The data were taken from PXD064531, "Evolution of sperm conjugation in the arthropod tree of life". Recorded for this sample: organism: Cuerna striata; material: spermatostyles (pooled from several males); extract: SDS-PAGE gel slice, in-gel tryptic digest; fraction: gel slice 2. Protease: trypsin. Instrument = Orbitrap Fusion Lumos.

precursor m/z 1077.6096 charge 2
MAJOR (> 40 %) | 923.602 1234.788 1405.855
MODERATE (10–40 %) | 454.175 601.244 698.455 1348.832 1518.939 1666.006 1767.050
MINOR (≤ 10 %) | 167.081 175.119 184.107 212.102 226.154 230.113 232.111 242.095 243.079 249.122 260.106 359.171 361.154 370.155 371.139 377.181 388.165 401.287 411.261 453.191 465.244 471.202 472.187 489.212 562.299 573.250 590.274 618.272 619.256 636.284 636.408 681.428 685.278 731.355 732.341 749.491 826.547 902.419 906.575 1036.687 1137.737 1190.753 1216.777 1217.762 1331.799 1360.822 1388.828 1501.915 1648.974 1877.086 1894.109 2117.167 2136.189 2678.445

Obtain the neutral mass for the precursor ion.
The calculation (m/z − 1.00728) × 2 returns 2153.205 Da.

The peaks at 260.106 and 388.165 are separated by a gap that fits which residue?
The peaks are 128.059 apart, matching glutamine (Q) with residue mass 128.059.

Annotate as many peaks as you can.
ion	m/z
y1	175.119
internal NP-CO	184.107
internal NP	212.102
internal PK	226.154
internal QT	230.113
a2	232.111
b2-H2O	242.095
b2-NH3	243.079
internal TF	249.122
b2	260.106
internal QTF-H2O	359.171
internal MQT	361.154
b3-H2O	370.155
b3-NH3	371.139
internal QTF	377.181
b3	388.165
y3	401.287
internal PSII	411.261
b4-H2O	471.202
b4-NH3	472.187
b4	489.212
b5-H2O	618.272
b5-NH3	619.256
b5	636.284
internal PKPSII	636.408
y6-NH3	681.428
y6	698.455
b6-H2O	731.355
b6-NH3	732.341
y7	826.547
b8-H2O	902.419
y8-NH3	906.575
y8	923.602
y9	1036.687
y10	1137.737
y11-H2O	1216.777
y11-NH3	1217.762
y11	1234.788
y12-NH3	1331.799
y12	1348.832
y13-NH3	1388.828
y13	1405.855
y14-NH3	1501.915
y14	1518.939
y15-NH3	1648.974
y15	1666.006
y16	1767.050
y17-H2O	1877.086

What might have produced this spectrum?
QMQTFLGNPTIPKPSIILR (99%)

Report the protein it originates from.
Amine oxidase domain-containing protein (g.28406, A0A1B6GBZ3, Cuerna arida), residues 446 to 464.

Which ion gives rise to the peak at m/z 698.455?
m/z 698.455: y6, the last 6 residues (PSIILR), charge 1+.

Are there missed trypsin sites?
No, none.